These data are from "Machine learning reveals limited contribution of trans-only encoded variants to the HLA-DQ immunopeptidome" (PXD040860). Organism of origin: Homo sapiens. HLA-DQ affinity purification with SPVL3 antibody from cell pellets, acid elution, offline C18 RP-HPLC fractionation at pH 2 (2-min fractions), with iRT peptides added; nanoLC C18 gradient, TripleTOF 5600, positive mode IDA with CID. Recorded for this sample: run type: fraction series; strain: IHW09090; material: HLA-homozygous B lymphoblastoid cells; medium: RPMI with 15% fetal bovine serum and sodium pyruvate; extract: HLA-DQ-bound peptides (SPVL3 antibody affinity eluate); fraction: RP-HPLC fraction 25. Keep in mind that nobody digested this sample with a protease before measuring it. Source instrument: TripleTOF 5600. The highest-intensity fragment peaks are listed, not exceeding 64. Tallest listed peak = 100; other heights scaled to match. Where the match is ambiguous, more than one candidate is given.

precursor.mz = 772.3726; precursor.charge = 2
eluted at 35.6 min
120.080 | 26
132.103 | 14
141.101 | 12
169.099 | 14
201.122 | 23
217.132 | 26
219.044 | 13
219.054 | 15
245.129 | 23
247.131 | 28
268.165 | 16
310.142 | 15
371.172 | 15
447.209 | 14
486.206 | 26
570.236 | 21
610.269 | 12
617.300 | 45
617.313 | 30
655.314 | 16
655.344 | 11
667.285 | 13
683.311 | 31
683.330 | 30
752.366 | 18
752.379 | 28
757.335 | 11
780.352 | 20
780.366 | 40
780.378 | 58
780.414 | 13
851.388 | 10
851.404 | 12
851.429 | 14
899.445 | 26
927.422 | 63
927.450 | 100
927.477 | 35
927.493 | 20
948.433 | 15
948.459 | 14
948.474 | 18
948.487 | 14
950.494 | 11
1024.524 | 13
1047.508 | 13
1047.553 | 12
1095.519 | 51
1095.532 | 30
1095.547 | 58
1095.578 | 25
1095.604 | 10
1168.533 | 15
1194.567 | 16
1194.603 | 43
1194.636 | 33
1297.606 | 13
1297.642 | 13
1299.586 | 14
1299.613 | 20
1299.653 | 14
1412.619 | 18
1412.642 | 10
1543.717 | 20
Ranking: {"FPPDHYGLPAVCDL": "99%"}
Precursor error: +8.4 ppm; Matched intensity: 40%; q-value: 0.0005; Source protein: Nuclear receptor coactivator 4 (NCOA4, Q13772); Location: 580-593; Organism: Homo sapiens; Neutral mass: 1542.731 Da; Order not fixed by the main ion series: F1-P2, P3-Y6, G7-L8, P9-A10
Fragment assignments: 120.080 is F immonium, 132.103 is y1, 217.132 is a2, 245.129 is b2, 247.131 is y2, 268.165 is int GLP, 310.142 is int PPD, 371.172 is int PAVC, 486.206 is int PAVCD, 570.236 is int PDHYG, 610.269 is int PPDHY, 617.300 is y6, 667.285 is int PPDHYG, 683.311 is int PDHYGL, 757.335 is b6, 899.445 is a8, 927.450 is b8, 1095.532 is b10, 1194.603 is b11, 1297.606 is b12, 1299.613 is y12, 1412.619 is b13, 1543.717 is prec